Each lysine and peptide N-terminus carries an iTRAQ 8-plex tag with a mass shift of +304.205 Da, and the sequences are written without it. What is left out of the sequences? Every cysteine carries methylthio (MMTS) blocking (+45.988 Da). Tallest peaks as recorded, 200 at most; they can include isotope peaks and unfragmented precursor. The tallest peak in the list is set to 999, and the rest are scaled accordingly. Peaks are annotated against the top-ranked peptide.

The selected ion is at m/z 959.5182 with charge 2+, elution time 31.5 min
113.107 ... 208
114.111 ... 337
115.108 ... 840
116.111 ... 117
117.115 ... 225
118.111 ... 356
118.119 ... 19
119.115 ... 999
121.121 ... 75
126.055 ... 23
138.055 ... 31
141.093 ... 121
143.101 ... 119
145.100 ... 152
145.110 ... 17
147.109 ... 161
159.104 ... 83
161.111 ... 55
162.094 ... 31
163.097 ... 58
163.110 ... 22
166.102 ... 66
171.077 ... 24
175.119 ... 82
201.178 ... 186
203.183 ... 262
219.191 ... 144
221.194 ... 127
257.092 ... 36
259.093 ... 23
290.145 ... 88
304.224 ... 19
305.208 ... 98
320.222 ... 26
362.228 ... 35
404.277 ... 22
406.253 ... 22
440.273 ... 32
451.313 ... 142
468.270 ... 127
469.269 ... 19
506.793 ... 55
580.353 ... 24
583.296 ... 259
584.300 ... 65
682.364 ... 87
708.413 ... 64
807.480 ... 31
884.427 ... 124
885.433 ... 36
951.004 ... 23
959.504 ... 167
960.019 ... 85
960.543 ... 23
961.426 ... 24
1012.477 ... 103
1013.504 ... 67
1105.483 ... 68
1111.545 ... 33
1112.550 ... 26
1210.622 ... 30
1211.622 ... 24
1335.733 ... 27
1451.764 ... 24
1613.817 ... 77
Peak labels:
451.313: y1
580.353: y2
708.413: y3
807.480: y4
1335.733: y9
468.270: b1
583.296: b2
682.364: b3
884.427: b5
1012.477: b6
1111.545: b7
1210.622: b8
440.273: a1
951.004: p-NH3++
305.208: whole tag
113.107: tag reporter
114.111: tag reporter
115.108: tag reporter
116.111: tag reporter
117.115: tag reporter
118.111: tag reporter
118.119: tag reporter
119.115: tag reporter
121.121: tag reporter
469.269: b1 M+1
584.300: b2 M+1
885.433: b5 M+1
1112.550: b7 M+1
1211.622: b8 M+1
Possible identities:
* YDVSDQVVQEK: 99%
Monoisotopic mass: 1917.0305 Da
Matched intensity: 63%
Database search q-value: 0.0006
Neutral mass: 1917.022 Da
Residues the ladder does not order: S4-D5

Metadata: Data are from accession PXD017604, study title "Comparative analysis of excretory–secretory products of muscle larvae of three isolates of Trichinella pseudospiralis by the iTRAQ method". The sample was taken from Trichinella pseudospiralis. Sample conditions: material: excretory-secretory products of muscle larvae; time: muscle larva stage; isolates mixed: USA, Australia, Russia (2 channels each). Proteins were proteolysed with trypsin. The data come from Q Exactive.